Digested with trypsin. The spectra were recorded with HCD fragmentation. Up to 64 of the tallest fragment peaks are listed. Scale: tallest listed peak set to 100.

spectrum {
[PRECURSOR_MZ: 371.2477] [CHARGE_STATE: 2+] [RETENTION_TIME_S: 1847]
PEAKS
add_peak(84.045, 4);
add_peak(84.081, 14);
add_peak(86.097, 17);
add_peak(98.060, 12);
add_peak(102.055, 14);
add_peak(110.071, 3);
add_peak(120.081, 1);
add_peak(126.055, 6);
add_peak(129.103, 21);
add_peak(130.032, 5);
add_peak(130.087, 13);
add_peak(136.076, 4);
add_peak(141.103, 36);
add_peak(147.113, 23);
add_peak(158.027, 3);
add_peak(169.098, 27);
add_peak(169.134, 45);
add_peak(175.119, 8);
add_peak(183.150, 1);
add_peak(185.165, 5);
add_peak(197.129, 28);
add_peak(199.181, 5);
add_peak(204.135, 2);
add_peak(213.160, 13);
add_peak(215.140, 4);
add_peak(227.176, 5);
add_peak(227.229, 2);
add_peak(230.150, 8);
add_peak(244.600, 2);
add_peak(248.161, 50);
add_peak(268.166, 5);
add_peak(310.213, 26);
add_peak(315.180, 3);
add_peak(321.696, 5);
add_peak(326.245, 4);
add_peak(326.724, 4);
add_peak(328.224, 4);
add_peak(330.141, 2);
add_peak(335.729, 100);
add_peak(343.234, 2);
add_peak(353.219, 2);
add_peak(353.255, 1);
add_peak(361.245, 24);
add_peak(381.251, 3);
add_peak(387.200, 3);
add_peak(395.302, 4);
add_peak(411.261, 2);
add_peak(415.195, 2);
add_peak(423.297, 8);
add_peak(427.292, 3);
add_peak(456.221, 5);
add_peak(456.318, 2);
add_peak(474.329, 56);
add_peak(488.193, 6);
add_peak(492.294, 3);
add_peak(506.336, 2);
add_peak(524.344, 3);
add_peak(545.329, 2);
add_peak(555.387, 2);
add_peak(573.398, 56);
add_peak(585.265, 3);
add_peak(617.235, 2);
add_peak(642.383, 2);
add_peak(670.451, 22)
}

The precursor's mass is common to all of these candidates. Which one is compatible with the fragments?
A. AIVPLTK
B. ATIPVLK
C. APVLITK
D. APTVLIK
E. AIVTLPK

(C)
The counts of b and y ions that match are 6 for A, 4 for B, 10 for C, 5 for D and 3 for E.

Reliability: almost certain, 99%
Peak annotations:
y6++: 335.73
y4: 474.33
y5: 573.40
y2: 248.16
internal-PV-CO: 169.13
a2: 141.10
internal-PV: 197.13
b2: 169.10
internal-PVL: 310.21
y3: 361.25
y1: 147.11
y6: 670.45
y1-H2O: 129.10
L/I immonium: 86.10
K-NH3 immonium: 84.08
y1-NH3: 130.09
internal-VL: 213.16
y2-H2O: 230.15
internal-PVLI: 423.30
b3: 268.17
internal-LI: 227.18
internal-VL-CO: 185.17
internal-LI-CO: 199.18
internal-LIT: 328.22
internal-IT: 215.14
y6-H2O++: 326.72
internal-VLI: 326.25
internal-VLIT: 427.29
internal-PVLIT: 524.34
b4: 381.25
y3-H2O: 343.23
y4-H2O: 456.32
y5-H2O: 555.39
a4: 353.26